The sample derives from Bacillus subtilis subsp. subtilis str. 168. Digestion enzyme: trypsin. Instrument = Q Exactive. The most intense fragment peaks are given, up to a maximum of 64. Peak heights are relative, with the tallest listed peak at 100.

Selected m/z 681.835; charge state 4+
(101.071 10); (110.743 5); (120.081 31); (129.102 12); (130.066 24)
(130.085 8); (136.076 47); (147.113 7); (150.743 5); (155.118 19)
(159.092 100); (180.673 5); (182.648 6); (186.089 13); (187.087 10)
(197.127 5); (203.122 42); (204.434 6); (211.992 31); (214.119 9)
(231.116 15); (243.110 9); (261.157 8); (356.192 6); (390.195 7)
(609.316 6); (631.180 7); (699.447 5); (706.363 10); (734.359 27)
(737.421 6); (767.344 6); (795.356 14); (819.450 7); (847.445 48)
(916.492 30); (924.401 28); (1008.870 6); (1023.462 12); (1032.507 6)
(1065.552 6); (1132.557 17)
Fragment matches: 147.113 = y1 +K | 261.157 = y3 +GG | 390.195 = y4 +E | 795.356 = y8 | 924.401 = y9 +E | 1023.462 = y10 +V | 734.359 = b6 | 847.445 = b7 +L | 129.102 = y1-H2O | 130.085 = y1-NH3 | 187.087 = y4-NH3²⁺ | 706.363 = a6 | 819.450 = a7 | 243.110 = internal NQ | 356.192 = internal VAAN | 101.071 = Q immonium | 120.081 = F immonium | 136.076 = Y immonium | 159.092 = W immonium
First choice: RFPEGFLWGGAVAANQVEGAYNEGGK
Est. probability: 90%
Chemical formula: C123H178N34O37
Calculated monoisotopic mass: 2723.3092 Da
Share of listed intensity explained: 59%
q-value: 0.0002
Taxon: Bacillus subtilis
Observed mass: 2723.311 Da